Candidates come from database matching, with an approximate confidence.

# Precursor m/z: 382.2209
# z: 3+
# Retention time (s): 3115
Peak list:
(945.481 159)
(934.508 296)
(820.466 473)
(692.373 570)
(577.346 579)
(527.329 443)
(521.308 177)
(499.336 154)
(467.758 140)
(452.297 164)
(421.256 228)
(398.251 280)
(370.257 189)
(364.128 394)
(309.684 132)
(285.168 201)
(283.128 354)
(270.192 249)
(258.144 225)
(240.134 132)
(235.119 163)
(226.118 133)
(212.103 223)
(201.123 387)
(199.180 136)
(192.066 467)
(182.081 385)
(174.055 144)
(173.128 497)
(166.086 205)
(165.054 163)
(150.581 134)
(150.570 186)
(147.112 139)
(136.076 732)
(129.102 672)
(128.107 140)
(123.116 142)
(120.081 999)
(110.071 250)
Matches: {"LPNKDGVVRF": "99%"}
Mods: none | Theoretical neutral mass: 1143.6400 Da | Precursor mass error: +0.7 ppm | Bonds covered: 6 of 9 | Source protein: Tuberin (TSC2, P49815) | Species: Homo sapiens | Neutral mass: 1143.641 Da
Matched peaks:
166.09	y1
421.26	y3
577.35	y5
692.37	y6
820.47	y7
934.51	y8
467.76	y8++
120.08	immonium F

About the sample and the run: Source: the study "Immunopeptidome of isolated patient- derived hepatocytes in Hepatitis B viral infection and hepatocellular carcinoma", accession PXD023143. Organism(s): Homo sapiens. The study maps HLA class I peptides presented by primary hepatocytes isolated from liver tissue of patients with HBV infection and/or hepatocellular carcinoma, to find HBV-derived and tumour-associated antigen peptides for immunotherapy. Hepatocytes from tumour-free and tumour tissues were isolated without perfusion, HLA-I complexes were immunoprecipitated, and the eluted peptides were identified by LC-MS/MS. Sample details: extract: HLA-I bound peptides (immunoprecipitation). Undigested sample; no protease applied. Spectra from Orbitrap Fusion Lumos, fragmentation method HCD.